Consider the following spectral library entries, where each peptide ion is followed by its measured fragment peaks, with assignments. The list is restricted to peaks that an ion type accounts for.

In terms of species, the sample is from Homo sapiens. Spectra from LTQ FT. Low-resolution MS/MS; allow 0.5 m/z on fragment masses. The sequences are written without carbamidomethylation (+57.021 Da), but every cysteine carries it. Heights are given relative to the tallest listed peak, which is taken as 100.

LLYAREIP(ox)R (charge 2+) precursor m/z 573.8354
175.1   14 = y1+
390.2   18 = b3+
530.3   16 = y4+
564.8   83 = precursor-H2O++
599.5   9 = b5-H2O+
617.5   17 = b5+
686.7   39 = y5+
757.6   41 = y6+
920.5   100 = y7+
Chance of being right: 0.99